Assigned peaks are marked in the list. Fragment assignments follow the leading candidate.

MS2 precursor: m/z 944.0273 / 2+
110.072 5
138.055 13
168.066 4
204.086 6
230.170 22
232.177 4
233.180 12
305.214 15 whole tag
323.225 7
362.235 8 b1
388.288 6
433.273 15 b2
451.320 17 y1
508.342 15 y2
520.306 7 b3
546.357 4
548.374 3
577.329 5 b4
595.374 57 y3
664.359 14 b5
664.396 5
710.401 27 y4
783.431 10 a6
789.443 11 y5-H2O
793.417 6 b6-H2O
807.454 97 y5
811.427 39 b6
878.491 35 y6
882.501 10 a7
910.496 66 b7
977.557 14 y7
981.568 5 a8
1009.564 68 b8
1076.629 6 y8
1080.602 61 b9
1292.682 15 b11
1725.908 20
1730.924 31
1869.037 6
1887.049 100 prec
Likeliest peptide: [+304.2071]-GASGSFVVAPN[+0.9840]SGK[+304.2071] (0.99)
Formula: C71[13C]14H137N17[15N]4O26; Error: +0.3 ppm; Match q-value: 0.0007; Protein match: Heterochromatin protein 1-binding protein 3 (HP1BP3, A0A9F5N4C3); Position in protein: 220-233; Protein's organism: Python bivittatus

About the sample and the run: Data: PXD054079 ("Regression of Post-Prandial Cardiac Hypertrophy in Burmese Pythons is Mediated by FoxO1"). Species: Python bivittatus. Sample details: material: heart ventricle tissue; mixed: pooled feeding timepoints (TMT multiplex). Protease for the digest: trypsin. The mass spectrometer used for acquisition was Q Exactive HF-X. These are deconvoluted peaks, so an ion of higher charge, the precursor included, can appear at its 1+ m/z.